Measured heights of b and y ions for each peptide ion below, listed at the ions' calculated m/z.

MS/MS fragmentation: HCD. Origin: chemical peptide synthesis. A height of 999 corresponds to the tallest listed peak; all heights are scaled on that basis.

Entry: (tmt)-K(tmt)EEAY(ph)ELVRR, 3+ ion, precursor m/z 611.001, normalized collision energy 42
[175.119 999] <y1>
[215.648 10] <y3 2+>
[272.190 40] <y4 2+>
[294.218 90] <b1 2+>
[331.220 30] <y2>
[336.711 10] <y5 2+>
[358.739 160] <b2 2+>
[423.260 220] <b3 2+>
[458.779 120] <b4 2+>
[493.745 10] <y7 2+>
[543.373 30] <y4>
[580.294 70] <b5 2+>
[587.428 30] <b1>
[644.815 160] <b6 2+>
[701.357 70] <b7 2+>
[716.471 10] <b2>
[750.891 40] <b8 2+>
[828.942 40] <b9 2+>
[845.513 10] <b3>
[1401.707 10] <b7>

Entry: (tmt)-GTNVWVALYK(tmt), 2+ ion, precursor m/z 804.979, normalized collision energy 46
[287.192 200] <b1>
[376.276 410] <y1>
[388.239 250] <b2>
[502.282 999] <b3>
[539.339 210] <y2>
[601.351 599] <b4>
[652.423 80] <y3>
[723.460 100] <y4>
[787.430 270] <b5>
[822.529 30] <y5>
[886.498 110] <b6>
[957.536 60] <b7>
[1008.608 10] <y6>

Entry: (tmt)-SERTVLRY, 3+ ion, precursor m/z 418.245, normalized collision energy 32
[182.081 340] <y1>
[301.677 509] <b3 2+>
[317.202 280] <b1>
[352.200 200] <b4 2+>
[401.735 480] <b5 2+>
[404.245 500] <y6 2+>
[446.245 789] <b2>
[451.266 999] <y3>
[458.277 599] <b6 2+>
[468.767 150] <y7 2+>
[550.335 719] <y4>
[651.382 849] <y5>

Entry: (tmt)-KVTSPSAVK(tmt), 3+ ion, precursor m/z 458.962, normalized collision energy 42
[376.276 999] <y1>
[457.334 400] <b2>
[475.344 490] <y2>
[546.381 440] <y3>
[558.381 250] <b3>
[633.413 589] <y4>
[645.413 130] <b4>
[730.466 140] <y5>

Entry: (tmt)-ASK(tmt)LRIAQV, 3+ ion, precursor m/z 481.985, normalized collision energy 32
[118.086 400] <y1>
[246.145 240] <y2>
[301.207 200] <b1>
[317.182 80] <y3>
[373.252 999] <b3 2+>
[388.239 80] <b2>
[429.794 759] <b4 2+>
[507.845 240] <b5 2+>
[564.387 80] <b6 2+>
[572.374 439] <y8 2+>
[586.367 240] <y5>
[599.905 759] <b7 2+>
[663.935 280] <b8 2+>

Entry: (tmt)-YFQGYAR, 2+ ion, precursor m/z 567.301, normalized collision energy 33
[175.119 999] <y1>
[246.156 50] <y2>
[393.234 380] <b1>
[409.219 30] <y3>
[466.241 100] <y4>
[540.302 260] <b2>
[594.299 140] <y5>
[668.361 260] <b3>
[725.382 709] <b4>
[741.368 410] <y6>
[888.445 460] <b5>
[959.482 290] <b6>

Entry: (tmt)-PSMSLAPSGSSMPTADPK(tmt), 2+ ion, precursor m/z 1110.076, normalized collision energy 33
[376.276 40] <y1>
[414.255 30] <b2>
[473.328 999] <y2>
[545.295 40] <b3>
[588.355 30] <y3>
[632.328 70] <b4>
[659.393 10] <y4>
[745.412 120] <b5>
[816.449 230] <b6>
[857.493 60] <y6>
[1000.534 10] <b8>
[1144.587 10] <b10>
[1231.619 20] <b11>
[1362.660 30] <b12>
[1403.704 30] <y12>
[1746.824 30] <b16>

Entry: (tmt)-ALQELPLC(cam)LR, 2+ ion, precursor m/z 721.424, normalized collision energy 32
[175.119 470] <y1>
[288.203 60] <y2>
[301.207 729] <b1>
[414.291 440] <b2>
[542.350 280] <b3>
[658.370 450] <y5>
[671.393 979] <b4>
[771.455 430] <y6>
[784.477 999] <b5>
[881.529 60] <b6>
[900.497 240] <y7>
[994.613 250] <b7>
[1028.556 440] <y8>
[1141.640 470] <y9>
[1154.644 160] <b8>
[1267.728 120] <b9>

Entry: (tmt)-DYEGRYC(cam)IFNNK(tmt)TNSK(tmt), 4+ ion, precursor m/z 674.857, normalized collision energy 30
[345.197 999] <b1>
[376.276 563] <y1>
[425.716 363] <b5 2+>
[463.308 291] <y2>
[507.248 54] <b6 2+>
[508.260 182] <b2>
[518.332 164] <y5 2+>
[575.353 309] <y6 2+>
[577.351 291] <y3>
[587.263 73] <b7 2+>
[632.375 418] <y7 2+>
[637.303 581] <b3>
[643.805 54] <b8 2+>
[668.368 73] <y12 3+>
[673.677 91] <b12 3+>
[678.398 345] <y4>
[687.375 926] <y13 3+>
[694.325 73] <b4>
[705.909 618] <y8 2+>
[707.359 73] <b13 3+>
[730.389 54] <y14 3+>
[745.374 73] <b14 3+>
[762.451 164] <y9 2+>
[774.361 109] <b10 2+>
[784.744 254] <y15 3+>
[831.383 54] <b11 2+>
[923.998 109] <y11 2+>

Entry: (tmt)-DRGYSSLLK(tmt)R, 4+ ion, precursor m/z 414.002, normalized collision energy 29
[175.119 659] <y1>
[251.153 340] <b2 2+>
[266.692 40] <y2 2+>
[279.664 50] <b3 2+>
[323.234 90] <y3 2+>
[345.197 220] <b1>
[361.195 20] <b4 2+>
[365.896 20] <y7 3+>
[379.776 140] <y4 2+>
[404.711 40] <b5 2+>
[423.292 360] <y5 2+>
[436.936 460] <y9 3+>
[448.227 330] <b6 2+>
[466.808 669] <y6 2+>
[493.629 999] <b9 3+>
[504.769 350] <b7 2+>
[548.340 90] <y7 2+>
[561.311 90] <b8 2+>
[576.851 200] <y8 2+>

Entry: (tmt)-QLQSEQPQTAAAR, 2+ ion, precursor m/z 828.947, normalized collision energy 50
[175.119 500] <y1>
[246.156 70] <y2>
[317.193 70] <y3>
[358.229 999] <b1>
[388.230 90] <y4>
[471.313 370] <b2>
[489.278 40] <y5>
[599.371 320] <b3>
[686.403 150] <b4>
[714.389 90] <y7>
[815.446 140] <b5>
[842.448 30] <y8>
[943.505 60] <b6>
[1058.522 10] <y10>

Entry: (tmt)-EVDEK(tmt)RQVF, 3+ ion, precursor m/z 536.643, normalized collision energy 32
[166.086 160] <y1>
[265.155 30] <y2>
[359.213 70] <b1>
[453.790 460] <y5 2+>
[458.281 30] <b2>
[518.311 999] <y6 2+>
[530.308 240] <b5 2+>
[573.308 689] <b3>
[575.825 30] <y7 2+>
[608.359 120] <b6 2+>
[625.359 180] <y8 2+>
[702.351 260] <b4>

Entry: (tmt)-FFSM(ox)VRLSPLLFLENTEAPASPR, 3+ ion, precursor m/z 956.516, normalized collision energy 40
[175.119 220] <y1>
[264.150 20] <y5 2+>
[272.172 300] <y2>
[359.204 120] <y3>
[377.239 460] <b1>
[430.241 80] <y4>
[507.276 50] <b6 2+>
[524.307 220] <b2>
[527.294 599] <y5>
[598.331 999] <y6>
[607.334 40] <b8 2+>
[611.339 220] <b3>
[712.402 90] <b10 2+>
[727.373 270] <y7>
[758.374 110] <b4>
[768.944 170] <b11 2+>
[828.421 210] <y8>
[842.478 120] <b12 2+>
[857.443 50] <b5>
[899.020 40] <b13 2+>
[942.464 549] <y9>
[963.542 60] <b14 2+>
[1055.586 130] <y19 2+>
[1071.506 460] <y10>
[1184.591 370] <y11>
[1331.659 350] <y12>
[1444.743 150] <y13>
[1654.880 170] <y15>
[1741.912 80] <y16>
[1854.996 30] <y17>

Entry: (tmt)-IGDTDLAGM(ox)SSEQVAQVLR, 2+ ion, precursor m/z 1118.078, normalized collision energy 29
[175.119 250] <y1>
[288.203 83] <y2>
[343.254 416] <b1>
[400.276 83] <b2>
[515.303 999] <b3>
[586.367 166] <y5>
[616.350 83] <b4>
[731.377 999] <b5>
[813.494 166] <y7>
[844.461 250] <b6>
[915.498 333] <b7>
[942.537 83] <y8>
[972.520 166] <b8>
[1029.569 166] <y9>
[1116.601 250] <y10>
[1320.658 83] <y12>
[1391.695 83] <y13>
[1504.779 250] <y14>
[1720.826 250] <b15>
[1892.902 83] <y18>